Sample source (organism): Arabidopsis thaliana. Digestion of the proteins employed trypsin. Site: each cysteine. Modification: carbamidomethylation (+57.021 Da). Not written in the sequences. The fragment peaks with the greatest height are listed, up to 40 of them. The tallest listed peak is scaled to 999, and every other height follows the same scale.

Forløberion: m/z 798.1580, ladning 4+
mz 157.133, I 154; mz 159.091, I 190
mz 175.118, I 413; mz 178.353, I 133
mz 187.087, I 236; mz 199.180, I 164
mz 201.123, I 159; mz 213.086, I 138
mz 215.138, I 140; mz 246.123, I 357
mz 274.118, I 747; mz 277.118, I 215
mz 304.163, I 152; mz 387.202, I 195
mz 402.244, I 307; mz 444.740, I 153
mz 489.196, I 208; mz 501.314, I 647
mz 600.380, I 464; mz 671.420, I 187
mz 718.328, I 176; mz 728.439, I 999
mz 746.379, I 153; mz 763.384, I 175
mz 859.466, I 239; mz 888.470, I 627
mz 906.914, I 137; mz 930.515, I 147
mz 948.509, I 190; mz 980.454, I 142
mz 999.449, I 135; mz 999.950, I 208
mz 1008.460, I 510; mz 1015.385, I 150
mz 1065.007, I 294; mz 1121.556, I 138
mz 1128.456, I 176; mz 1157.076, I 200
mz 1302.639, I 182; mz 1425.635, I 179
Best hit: SWLYTLLALIGEQFDHGDEICGAVVNIR (0.99)
Elemental formula: C144H221N37O43S
Calculated mass: 3188.5965 Da
Intensity explained: 76%
Bonds covered: 14 of 27
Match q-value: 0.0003
Measured neutral mass: 3188.603 Da
Fragment assignments:
mz 157.133, I 154, ann ?; mz 159.091, I 190, ann immonium W
mz 175.118, I 413, ann y1; mz 178.353, I 133, ann ?
mz 187.087, I 236, ann ?; mz 199.180, I 164, ann ?
mz 201.123, I 159, ann ?; mz 213.086, I 138, ann ?
mz 215.138, I 140, ann TL internal; mz 246.123, I 357, ann a2
mz 274.118, I 747, ann b2; mz 277.118, I 215, ann ?
mz 304.163, I 152, ann ?; mz 387.202, I 195, ann b3
mz 402.244, I 307, ann y3; mz 444.740, I 153, ann y8 2+
mz 489.196, I 208, ann ?; mz 501.314, I 647, ann y4
mz 600.380, I 464, ann y5; mz 671.420, I 187, ann y6
mz 718.328, I 176, ann ?; mz 728.439, I 999, ann y7
mz 746.379, I 153, ann b6-H2O; mz 763.384, I 175, ann ?
mz 859.466, I 239, ann b7-H2O; mz 888.470, I 627, ann y8
mz 906.914, I 137, ann y16-NH3 2+; mz 930.515, I 147, ann b8-H2O
mz 948.509, I 190, ann b8; mz 980.454, I 142, ann ?
mz 999.449, I 135, ann y18-H2O 2+; mz 999.950, I 208, ann y18-NH3 2+
mz 1008.460, I 510, ann y18 2+; mz 1015.385, I 150, ann ?
mz 1065.007, I 294, ann y19 2+; mz 1121.556, I 138, ann y20 2+
mz 1128.456, I 176, ann ?; mz 1157.076, I 200, ann y21 2+
mz 1302.639, I 182, ann y12; mz 1425.635, I 179, ann ?